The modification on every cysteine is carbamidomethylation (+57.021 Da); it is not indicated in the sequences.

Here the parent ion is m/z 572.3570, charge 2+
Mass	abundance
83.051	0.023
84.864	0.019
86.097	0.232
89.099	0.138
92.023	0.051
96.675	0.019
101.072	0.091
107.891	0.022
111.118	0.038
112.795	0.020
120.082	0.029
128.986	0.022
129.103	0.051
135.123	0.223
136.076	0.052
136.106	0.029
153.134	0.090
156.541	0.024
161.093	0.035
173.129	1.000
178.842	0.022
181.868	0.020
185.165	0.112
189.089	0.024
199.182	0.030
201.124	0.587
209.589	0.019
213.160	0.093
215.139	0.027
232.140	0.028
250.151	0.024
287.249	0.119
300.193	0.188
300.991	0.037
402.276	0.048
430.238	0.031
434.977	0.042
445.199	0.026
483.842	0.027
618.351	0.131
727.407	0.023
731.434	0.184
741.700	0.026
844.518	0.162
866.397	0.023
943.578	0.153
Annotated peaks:
  153.134 y1
  287.249 y2
  402.276 y3
  618.351 y5
  731.434 y6
  844.518 y7
  201.124 b2
  300.193 b3
  135.123 y1-H2O
  136.106 y1-NH3
  173.129 a2
  185.165 VL-CO internal
  213.160 VL internal
  215.139 LT internal
  250.151 DK[+6.0201] internal
  86.097 imm L/I
Leading candidate: TVVLLTDDK[+6.0201]K[+6.0201]
Reliability: very strong, 99%
Competing matches: none in contention
PTMs: a heavy SILAC label on K9 and a heavy SILAC label on K10
Precursor error: +3.9 ppm
Cleavages seen: 7 of 9
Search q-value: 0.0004
Precursor neutral mass: 1142.699 Da

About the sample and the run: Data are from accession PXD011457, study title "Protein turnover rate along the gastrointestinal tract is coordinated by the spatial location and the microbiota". The sample was prepared from Mus musculus. Proteins were proteolysed with trypsin. Fragmentation: HCD.